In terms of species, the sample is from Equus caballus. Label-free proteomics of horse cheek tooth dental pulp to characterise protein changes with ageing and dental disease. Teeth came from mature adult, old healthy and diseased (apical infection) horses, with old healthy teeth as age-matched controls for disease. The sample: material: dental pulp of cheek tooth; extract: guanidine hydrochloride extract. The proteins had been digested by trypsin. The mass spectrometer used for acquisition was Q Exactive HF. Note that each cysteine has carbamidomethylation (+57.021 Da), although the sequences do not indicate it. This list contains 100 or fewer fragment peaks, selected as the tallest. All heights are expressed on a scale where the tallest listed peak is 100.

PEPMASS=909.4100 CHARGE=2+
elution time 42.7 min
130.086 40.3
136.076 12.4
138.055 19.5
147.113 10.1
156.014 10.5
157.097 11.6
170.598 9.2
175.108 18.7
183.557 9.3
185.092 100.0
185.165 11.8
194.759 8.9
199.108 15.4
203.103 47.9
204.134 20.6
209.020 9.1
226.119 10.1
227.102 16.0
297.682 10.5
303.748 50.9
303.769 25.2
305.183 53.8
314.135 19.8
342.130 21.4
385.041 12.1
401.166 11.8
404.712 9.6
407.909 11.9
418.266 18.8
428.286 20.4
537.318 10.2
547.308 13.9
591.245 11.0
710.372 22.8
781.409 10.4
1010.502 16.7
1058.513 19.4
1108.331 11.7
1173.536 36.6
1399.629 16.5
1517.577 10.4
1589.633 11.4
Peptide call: TTESPEDGGYAYEITGK
Assignment confidence: very strong, 99%
PTMs: none
Chemical formula: C78H116N18O32
Matched intensity: 63%
Protein's organism: Equus caballus
Precursor neutral mass: 1816.805 Da
Order taken from the database: E3-S4, P5-E6, G8-Y10
Assignments:
147.113 → y1
204.134 → y2
305.183 → y3
418.266 → y4
547.308 → y5
710.372 → y6
781.409 → y7
1058.513 → y10
1173.536 → y11
1399.629 → y13
203.103 → b2
130.086 → y1-NH3
185.092 → b2-H2O
314.135 → b3-H2O
401.166 → b4-H2O
175.108 → a2
199.108 → internal PE-CO
227.102 → internal PE
342.130 → internal PED
136.076 → Imm-Y